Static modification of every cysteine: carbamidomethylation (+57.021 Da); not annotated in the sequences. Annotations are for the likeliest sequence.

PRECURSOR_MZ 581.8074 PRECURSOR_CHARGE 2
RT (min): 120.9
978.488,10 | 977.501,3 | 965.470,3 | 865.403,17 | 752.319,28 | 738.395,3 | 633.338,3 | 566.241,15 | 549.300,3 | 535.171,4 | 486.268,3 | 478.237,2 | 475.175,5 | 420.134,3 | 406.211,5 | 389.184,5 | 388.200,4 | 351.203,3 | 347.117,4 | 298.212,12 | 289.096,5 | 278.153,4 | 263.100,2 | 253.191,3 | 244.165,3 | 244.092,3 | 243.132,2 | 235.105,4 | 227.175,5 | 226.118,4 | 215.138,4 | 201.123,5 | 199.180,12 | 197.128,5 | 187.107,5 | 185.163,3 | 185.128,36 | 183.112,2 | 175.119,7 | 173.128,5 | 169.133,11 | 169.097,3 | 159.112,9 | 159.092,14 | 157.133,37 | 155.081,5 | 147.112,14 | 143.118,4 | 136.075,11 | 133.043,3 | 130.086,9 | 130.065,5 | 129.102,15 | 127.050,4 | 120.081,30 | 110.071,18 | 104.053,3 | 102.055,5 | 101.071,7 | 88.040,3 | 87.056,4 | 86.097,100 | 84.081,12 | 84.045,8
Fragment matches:
  147.112 y(1)
  278.153 y(2)
  406.211 y(3)
  566.241 y(4)
  752.319 y(5)
  865.403 y(6)
  978.488 y(7)
  185.128 b(2)
  298.212 b(3)
  129.102 y(1)-H2O
  130.086 y(1)-NH3
  388.200 y(3)-H2O
  389.184 y(3)-NH3
  157.133 a(2)
  199.180 internal LL-CO
  227.175 internal LL
  289.096 internal CQ
  347.117 internal WC
  420.134 internal CQM
  475.175 internal WCQ
  84.045 imm(Q-NH3)
  84.081 imm(K-NH3)
  86.097 imm(L/I)
  101.071 imm(Q)
  104.053 imm(M)
  133.043 imm(C(cam))
  159.092 imm(W)
Ranking:
  ALLLWCQMK (0.99)
Mods: only the fixed ones
Molecular formula: C53H87N13O12S2
Monoisotopic mass: 1161.6039 Da
Precursor error: -3.1 ppm
Intensity explained: 67%
Bonds covered: 7 of 8
Observed mass: 1161.600 Da

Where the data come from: Sampled organism(s): Mus musculus. Experimental condition: genotype: wild type. Protease for the digest: trypsin. Note that the data were acquired on Q Exactive Plus with HCD fragmentation.